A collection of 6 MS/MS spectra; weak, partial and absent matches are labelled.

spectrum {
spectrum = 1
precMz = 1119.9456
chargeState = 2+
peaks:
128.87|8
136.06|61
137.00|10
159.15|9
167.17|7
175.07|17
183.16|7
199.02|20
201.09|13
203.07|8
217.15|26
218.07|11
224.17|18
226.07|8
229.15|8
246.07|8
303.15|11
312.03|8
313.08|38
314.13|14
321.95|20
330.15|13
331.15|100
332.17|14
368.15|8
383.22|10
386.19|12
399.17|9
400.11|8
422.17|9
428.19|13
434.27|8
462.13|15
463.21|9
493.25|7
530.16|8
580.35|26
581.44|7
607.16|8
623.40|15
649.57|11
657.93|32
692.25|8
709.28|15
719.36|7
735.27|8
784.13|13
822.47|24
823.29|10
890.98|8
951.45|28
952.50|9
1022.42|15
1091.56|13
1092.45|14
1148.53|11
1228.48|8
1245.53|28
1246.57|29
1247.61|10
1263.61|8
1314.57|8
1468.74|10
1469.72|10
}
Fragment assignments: 331.15 (b3), 313.08 (b3-H2O), 1246.57 (y11), 951.45 (y8), 1245.53 (y12-H3PO4), 217.15 (b2), 580.35 (y5), 822.47 (y7), 199.02 (b2-H2O), 175.07 (y1), 462.13 (b4), 1022.42 (y9), 709.28 (y6), 1091.56 (y10-H3PO4), 784.13 (y15-H3PO4++ or y14++), 303.15 (a3), 1148.53 (y11-H3PO4), 1469.72 (y14-H3PO4), 823.29 (y7 13C), 1247.61 (y11 13C), 692.25 (y6-NH3), 1228.48 (y11-H2O), 735.27 (y14-H3PO4++), 434.27 (a4), 581.44 (y5 13C), 493.25 (y4)
Sequence: DTNMIPGS[Phospho]PGS[Phospho]AELESGFNR (99%)
Chemical formula: C86H137N25O39P2S
Calculated monoisotopic mass: 2237.8701 Da
Taxon: Mus musculus
Measured neutral mass: 2237.877 Da

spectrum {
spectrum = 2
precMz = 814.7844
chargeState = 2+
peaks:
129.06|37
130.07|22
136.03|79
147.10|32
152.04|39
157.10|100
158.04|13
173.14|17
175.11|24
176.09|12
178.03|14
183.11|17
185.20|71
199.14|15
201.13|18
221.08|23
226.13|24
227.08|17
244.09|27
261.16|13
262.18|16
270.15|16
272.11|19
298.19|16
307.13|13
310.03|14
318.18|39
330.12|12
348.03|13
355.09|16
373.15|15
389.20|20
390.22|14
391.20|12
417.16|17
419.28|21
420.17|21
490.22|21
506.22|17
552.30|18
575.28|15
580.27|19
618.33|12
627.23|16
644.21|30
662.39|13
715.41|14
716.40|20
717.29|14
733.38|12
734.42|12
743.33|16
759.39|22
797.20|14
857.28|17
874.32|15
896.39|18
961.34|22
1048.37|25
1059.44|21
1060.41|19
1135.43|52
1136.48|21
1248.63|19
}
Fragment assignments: 157.10 (a2), 185.20 (b2), 129.06 (y1-H2O), 147.10 (y1), 244.09 (y2-H2O), 552.30 (b5), 857.28 (y7-H2O), 506.22 (y4), 270.15 (a3), 298.19 (b3), 262.18 (y2), 575.28 (y5-H3PO4), 373.15 (y3-H2O), 662.39 (y6-H3PO4)
Sequence: AIIS[Phospho]SSDDSS[Phospho]DEDK (30%) or AIIS[Phospho]SSDDS[Phospho]SDEDK (20%) or AIISS[Phospho]SDDSS[Phospho]DEDK (15%) or AIISSS[Phospho]DDSS[Phospho]DEDK (10%)
Measured neutral mass: 1627.554 Da

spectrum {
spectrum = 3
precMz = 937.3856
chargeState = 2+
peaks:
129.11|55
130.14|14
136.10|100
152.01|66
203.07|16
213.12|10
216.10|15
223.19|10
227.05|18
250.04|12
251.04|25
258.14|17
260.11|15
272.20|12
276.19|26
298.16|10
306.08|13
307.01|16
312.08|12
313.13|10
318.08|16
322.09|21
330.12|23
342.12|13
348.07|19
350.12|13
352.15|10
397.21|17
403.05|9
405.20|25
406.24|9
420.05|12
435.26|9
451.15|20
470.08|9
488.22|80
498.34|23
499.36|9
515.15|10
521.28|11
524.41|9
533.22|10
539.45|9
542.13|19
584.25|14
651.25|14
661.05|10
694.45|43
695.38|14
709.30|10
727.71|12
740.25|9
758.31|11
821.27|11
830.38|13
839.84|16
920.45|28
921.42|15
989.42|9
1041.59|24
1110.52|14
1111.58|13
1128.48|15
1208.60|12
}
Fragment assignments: 129.11 (y1-H2O), 694.45 (y6), 920.45 (y8), 405.20 (b4), 498.34 (y4), 397.21 (y3), 318.08 (b3), 203.07 (b2), 260.11 (y2), 921.42 (y8 13C), 695.38 (y6 13C), 533.22 (b5), 515.15 (b5-H2O), 499.36 (y4 13C), 406.24 (b4 13C)
Sequence: SDDSKSS[Phospho]S[Phospho]PEPVTHLK (30%) or SDDSKS[Phospho]SS[Phospho]PEPVTHLK (30%) or SDDSKS[Phospho]S[Phospho]SPEPVTHLK (20%) or SDDS[Phospho]KSSS[Phospho]PEPVTHLK (10%)
Taxon: Mus musculus
Measured neutral mass: 1872.757 Da

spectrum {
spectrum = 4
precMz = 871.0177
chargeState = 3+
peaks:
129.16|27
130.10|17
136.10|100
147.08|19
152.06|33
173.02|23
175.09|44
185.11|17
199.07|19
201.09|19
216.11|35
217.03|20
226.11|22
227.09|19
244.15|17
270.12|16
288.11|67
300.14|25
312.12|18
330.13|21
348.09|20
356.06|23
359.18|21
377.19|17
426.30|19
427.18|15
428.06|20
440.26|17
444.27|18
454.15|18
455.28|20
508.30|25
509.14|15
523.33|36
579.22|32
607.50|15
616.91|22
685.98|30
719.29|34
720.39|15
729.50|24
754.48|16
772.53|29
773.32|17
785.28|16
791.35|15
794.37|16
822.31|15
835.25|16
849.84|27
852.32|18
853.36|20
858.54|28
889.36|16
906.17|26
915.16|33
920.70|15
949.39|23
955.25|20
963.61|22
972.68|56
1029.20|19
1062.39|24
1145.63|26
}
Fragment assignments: 288.11 (b3), 175.09 (y1), 523.33 (y5), 719.29 (y19-H3PO4+++), 1145.63 (y10), 173.02 (b2), 616.91 (y11++), 359.18 (b4), 853.36 (b16-H3PO4++), 426.30 (y4), 444.27 (a5), 270.12 (b3-H2O)
Sequence: DGDALDLEES[Phospho]S[Phospho]SSEHAERPPGPR (30%) or DGDALDLEES[Phospho]SS[Phospho]SEHAERPPGPR (25%) or DGDALDLEESS[Phospho]S[Phospho]SEHAERPPGPR (15%) or DGDALDLEES[Phospho]SSS[Phospho]EHAERPPGPR (10%)
Taxon: Mus musculus
Measured neutral mass: 2610.031 Da

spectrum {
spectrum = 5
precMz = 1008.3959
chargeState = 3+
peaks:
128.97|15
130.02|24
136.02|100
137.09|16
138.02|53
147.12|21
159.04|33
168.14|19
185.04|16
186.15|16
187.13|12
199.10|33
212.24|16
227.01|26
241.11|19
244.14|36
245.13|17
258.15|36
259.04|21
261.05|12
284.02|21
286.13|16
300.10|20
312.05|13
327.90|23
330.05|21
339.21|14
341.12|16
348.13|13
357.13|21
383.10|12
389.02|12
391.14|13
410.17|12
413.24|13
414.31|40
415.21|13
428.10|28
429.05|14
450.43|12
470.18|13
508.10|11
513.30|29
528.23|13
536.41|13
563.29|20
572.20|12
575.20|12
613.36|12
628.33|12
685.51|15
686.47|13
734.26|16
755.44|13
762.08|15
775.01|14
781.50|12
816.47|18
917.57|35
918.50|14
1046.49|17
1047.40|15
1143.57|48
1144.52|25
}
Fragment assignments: none made
Sequence: no reliable match
Measured neutral mass: 3022.166 Da

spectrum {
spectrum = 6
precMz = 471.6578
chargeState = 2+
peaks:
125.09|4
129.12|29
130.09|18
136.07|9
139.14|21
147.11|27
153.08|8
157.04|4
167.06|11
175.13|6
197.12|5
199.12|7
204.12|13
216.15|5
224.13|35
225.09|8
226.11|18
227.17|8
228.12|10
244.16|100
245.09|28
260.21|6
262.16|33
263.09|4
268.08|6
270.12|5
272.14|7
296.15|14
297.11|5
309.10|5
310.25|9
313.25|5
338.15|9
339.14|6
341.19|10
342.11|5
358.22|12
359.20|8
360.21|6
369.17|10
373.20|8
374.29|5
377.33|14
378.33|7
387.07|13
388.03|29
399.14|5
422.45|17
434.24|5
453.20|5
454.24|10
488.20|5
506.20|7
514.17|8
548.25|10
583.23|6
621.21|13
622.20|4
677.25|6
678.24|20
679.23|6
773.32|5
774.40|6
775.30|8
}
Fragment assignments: 244.16 (y2-H2O), 224.13 (b3-H3PO4), 262.16 (y2), 129.12 (y1-H2O), 147.11 (y1), 678.24 (y6), 621.21 (y5), 167.06 (b2-H3PO4), 775.30 (y7), 506.20 (y4), 679.23 (y6 13C), 583.23 (b6-H3PO4), 339.14 (b4-H3PO4), 488.20 (y4-H2O), 622.20 (y5 13C)
Sequence: S[Phospho]PGDEDDK (99%)
Chemical formula: C33H52N9O21P
Calculated monoisotopic mass: 941.3015 Da
Taxon: Mus musculus
Measured neutral mass: 941.301 Da

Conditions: In terms of species, the sample is from Mus musculus. The spectra were recorded on Orbitrap Fusion Lumos. Expect fragment mass errors of up to 0.5 m/z.